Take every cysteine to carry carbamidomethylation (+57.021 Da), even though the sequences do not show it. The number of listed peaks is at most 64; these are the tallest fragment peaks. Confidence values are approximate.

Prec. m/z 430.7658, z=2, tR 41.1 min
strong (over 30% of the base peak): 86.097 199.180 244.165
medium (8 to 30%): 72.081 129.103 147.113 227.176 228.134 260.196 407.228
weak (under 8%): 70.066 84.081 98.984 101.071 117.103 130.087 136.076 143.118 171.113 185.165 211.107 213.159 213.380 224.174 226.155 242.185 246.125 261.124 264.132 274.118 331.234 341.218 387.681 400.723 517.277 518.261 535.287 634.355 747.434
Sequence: LLVQYPK (99%)
Elemental formula: C42H69N9O10 | Calculated monoisotopic mass: 859.5167 Da | Intensity explained: 88% | Backbone bonds with an ion: 6 of 6 | Precursor neutral mass: 859.517 Da
Labelled peaks:
| m/z | ion |
|---|---|
| 70.07 | immonium P |
| 72.08 | immonium V |
| 84.08 | immonium K-NH3 |
| 86.10 | immonium L/I |
| 101.07 | immonium Q |
| 129.10 | y1-H2O |
| 130.09 | y1-NH3 |
| 136.08 | immonium Y |
| 147.11 | y1 |
| 185.17 | int. LV-CO |
| 199.18 | a2 |
| 213.16 | int. LV |
| 226.16 | y2-H2O |
| 227.18 | b2 |
| 228.13 | int. VQ |
| 244.17 | y2 |
| 261.12 | int. YP |
| 341.22 | int. LVQ |
| 407.23 | y3 |
| 517.28 | y4-H2O |
| 518.26 | y4-NH3 |
| 535.29 | y4 |
| 634.36 | y5 |
| 747.43 | y6 |

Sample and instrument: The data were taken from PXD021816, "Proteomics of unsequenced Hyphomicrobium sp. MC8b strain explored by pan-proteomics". Sample source (organism): Hyphomicrobium sp. MC8b. Conditions of this sample: strain: MC8b; material: cells; medium: mineral minimal medium; time: exponential phase; genome: PRJEB40967. The peptides result from digestion with trypsin. What were the spectra measured on? Q Exactive HF.